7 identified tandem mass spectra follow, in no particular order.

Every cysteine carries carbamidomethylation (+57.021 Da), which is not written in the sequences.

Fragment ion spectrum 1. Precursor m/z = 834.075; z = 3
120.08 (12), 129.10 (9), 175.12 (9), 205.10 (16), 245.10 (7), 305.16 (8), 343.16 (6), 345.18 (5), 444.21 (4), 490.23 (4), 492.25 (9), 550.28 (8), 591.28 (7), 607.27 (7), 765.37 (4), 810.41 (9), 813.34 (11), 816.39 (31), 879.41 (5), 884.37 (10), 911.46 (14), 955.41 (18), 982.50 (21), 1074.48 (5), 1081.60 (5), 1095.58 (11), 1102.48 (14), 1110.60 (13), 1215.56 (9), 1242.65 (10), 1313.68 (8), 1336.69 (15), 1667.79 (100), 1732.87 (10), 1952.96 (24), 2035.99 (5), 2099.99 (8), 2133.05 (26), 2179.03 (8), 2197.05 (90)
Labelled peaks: immonium F = 120.08; y1 = 175.12; b2 = 205.10; int(PM[+15.9949]) = 245.10; y6 = 810.41; y7 = 911.46; y8 = 982.50; y9 = 1095.58; y10 = 1242.65; y11 = 1313.68; y16 = 1732.87; y18 = 1952.96; y19-CH4SO = 2035.99; y19 = 2099.99; y20-CH4SO = 2133.05; y20-H2O = 2179.03; y20 = 2197.05
Peptide: FGVPM[+15.9949]GYGGPHAAFLATSQEYKR - very strong, 99%
Chemical formula: C114H166N30O32S
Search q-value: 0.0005
From protein: Glycine cleavage system P protein (LOC100845191, I1HQW3)
Position in protein: 332-354

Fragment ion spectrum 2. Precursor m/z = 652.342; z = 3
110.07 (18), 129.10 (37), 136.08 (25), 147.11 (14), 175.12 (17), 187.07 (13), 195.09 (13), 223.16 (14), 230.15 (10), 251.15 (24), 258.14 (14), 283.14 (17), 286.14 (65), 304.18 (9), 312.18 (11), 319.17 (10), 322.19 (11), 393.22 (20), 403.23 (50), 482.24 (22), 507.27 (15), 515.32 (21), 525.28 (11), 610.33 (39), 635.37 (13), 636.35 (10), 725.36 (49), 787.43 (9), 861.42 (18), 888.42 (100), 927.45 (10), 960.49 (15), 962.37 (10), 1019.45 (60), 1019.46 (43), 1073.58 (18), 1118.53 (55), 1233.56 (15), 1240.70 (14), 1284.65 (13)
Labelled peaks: immonium H = 110.07; y1-H2O = 129.10; immonium Y = 136.08; y1 = 147.11; a2 = 283.14; y5 = 515.32; y8 = 787.43; b7 = 927.45
Peptide: YFLHQHTIQSGQPATVK - strong, 90%
Chemical formula: C89H135N25O25
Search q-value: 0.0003
From protein: Proteasome subunit beta (LOC100830544, I1H1Q7)
Position in protein: 82-98

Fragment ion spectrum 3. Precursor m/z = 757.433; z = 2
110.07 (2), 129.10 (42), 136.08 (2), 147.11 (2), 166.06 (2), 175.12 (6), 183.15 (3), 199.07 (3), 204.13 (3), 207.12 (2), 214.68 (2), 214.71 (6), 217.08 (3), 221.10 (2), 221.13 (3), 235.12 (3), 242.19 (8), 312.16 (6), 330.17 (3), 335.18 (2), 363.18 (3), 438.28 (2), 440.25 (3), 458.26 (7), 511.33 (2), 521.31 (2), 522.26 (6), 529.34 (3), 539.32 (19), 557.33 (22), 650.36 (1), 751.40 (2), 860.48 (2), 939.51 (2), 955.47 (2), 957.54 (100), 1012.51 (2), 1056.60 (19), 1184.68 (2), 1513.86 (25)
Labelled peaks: y1 = 175.12; b2-H2O = 199.07; b2 = 217.08; int(LK) = 242.19; b3-H2O = 312.16; b3 = 330.17; b4-H2O = 440.25; b4 = 458.26; b5-H2O = 539.32; b5 = 557.33; y8 = 860.48; y9 = 957.54; y10 = 1056.60; y11 = 1184.68; p = 1513.86
Peptide: ESLKVPSSEGILVR - strong, 90%
Chemical formula: C66H116N18O22
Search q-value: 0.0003
From protein: PDZ domain-containing protein (LOC100838681, A0A0Q3J471)
Position in protein: 325-338

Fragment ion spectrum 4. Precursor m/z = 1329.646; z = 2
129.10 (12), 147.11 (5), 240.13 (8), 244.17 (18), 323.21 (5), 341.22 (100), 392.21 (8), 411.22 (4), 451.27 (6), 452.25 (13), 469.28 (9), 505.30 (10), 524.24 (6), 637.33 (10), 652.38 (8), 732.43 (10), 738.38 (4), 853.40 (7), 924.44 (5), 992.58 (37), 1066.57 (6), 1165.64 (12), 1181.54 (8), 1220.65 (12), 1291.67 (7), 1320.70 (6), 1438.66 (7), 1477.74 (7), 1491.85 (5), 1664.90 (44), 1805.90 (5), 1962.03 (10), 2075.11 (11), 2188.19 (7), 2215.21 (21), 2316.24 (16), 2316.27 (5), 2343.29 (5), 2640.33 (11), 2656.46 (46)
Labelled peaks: y1-H2O = 129.10; y1 = 147.11; int(GAVL) = 341.22; y4 = 392.21; int(VTHL) = 451.27; y5 = 505.30; b6 = 637.33; y8 = 732.43; b7 = 738.38; b8 = 853.40; b9 = 924.44; b11 = 1181.54; y15 = 1291.67; b13 = 1438.66; y16 = 1477.74; y19 = 1805.90
Peptide: DAVTHLTDAQEWAGGGSMVGAVLGSTK - strong, 90%
Chemical formula: C113H180N32O40S
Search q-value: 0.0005
From protein: phosphoglycolate phosphatase (LOC100836828, I1IZ52)
Position in protein: 244-270

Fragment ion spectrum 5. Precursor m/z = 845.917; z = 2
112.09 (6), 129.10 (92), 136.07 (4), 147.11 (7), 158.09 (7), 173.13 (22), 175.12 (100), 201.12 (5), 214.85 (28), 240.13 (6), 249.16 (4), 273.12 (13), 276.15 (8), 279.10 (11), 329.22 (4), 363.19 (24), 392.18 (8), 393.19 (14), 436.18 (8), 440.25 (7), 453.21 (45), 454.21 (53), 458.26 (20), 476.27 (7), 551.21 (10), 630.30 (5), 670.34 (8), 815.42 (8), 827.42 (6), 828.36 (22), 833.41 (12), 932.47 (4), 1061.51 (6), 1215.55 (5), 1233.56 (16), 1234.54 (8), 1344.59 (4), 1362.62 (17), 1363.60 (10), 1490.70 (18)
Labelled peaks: y1-H2O = 129.10; immonium Y = 136.07; y1 = 147.11; a2 = 173.13; b2 = 201.12; y2 = 276.15; b3 = 329.22; y3 = 363.19; int(EVY) = 392.18; b4-H2O = 440.25; b4 = 458.26; y4 = 476.27; b6 = 630.30; y6 = 670.34; y7 = 833.41; y8 = 932.47; y9 = 1061.51; b11 = 1215.55; y11 = 1233.56; y12-H2O = 1344.59; y12 = 1362.62; y13 = 1490.70
Peptide: SLKEGDEVYGHISEK - very strong, 99%
Chemical formula: C73H115N19O27
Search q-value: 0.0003
From protein: Enoyl reductase (ER) domain-containing protein (LOC100825430, I1I6Q9)
Position in protein: 155-169

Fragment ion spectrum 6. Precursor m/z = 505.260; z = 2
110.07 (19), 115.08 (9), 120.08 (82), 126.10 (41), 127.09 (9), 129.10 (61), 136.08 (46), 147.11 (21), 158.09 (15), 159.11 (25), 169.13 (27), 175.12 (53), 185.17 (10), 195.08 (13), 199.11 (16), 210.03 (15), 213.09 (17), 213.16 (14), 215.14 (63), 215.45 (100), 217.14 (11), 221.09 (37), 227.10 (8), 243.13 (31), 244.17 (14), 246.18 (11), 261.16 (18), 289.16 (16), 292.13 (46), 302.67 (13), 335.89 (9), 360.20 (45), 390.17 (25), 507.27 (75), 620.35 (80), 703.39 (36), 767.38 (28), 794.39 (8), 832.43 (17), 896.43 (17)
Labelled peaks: immonium F = 120.08; y1-NH3 = 158.09; y1 = 175.12; a2 = 215.14; b2 = 243.13; int(LF) = 261.16; y2 = 289.16; y3 = 360.20; b3 = 390.17; y4 = 507.27; y5 = 620.35; y6-CH4SO = 703.39; y7-CH4SO = 832.43; y7 = 896.43
Peptide: IEM[+15.9949]LFANR - very strong, 99%
Chemical formula: C44H72N12O13S
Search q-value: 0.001
From protein: HTH La-type RNA-binding domain-containing protein (LOC100831659, I1I957)
Position in protein: 238-245

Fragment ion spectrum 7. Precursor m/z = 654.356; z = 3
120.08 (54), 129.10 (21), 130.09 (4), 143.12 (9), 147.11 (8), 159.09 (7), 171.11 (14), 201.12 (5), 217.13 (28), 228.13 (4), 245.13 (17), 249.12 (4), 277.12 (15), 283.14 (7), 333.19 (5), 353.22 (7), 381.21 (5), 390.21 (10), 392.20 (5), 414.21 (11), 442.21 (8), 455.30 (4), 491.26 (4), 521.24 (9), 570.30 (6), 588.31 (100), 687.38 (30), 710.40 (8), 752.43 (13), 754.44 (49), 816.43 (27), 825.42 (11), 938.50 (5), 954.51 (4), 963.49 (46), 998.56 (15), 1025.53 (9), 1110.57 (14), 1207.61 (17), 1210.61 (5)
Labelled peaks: immonium F = 120.08; y1-H2O = 129.10; y1-NH3 = 130.09; a2 = 143.12; y1 = 147.11; immonium W = 159.09; b2 = 171.11; int(PF-CO) = 217.13; int(LN) = 228.13; int(PF) = 245.13; int(FE-CO) = 249.12; int(FE) = 277.12; y2 = 333.19; y3 = 390.21; int(PFF) = 392.20; int(PTGW) = 442.21; int(KLNV) = 455.30; y4 = 491.26; int(PFFE) = 521.24; y5-H2O = 570.30; y5 = 588.31; y6 = 687.38; b7 = 754.44; y7 = 816.43; y8 = 963.49; b9 = 998.56; y9 = 1110.57; y10 = 1207.61
Peptide: VAEKLNVPFFEVPTGWK - very strong, 99%
Chemical formula: C95H141N21O24
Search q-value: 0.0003
From protein: phosphoglucomutase (alpha-D-glucose-1,6-bisphosphate-dependent) (LOC100838190, A0A0Q3JDL9)
Position in protein: 376-392

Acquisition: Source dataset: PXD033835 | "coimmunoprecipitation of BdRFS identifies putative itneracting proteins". Material from Brachypodium distachyon was analysed. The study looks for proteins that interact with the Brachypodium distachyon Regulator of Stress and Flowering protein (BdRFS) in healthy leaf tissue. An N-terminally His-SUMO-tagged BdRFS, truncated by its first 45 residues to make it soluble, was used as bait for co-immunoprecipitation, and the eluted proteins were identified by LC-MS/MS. The peptides result from digestion with trypsin. Note that the instrument was Q Exactive HF. Processing: isotope clusters collapsed and converted to charge 1; other peaks left as measured.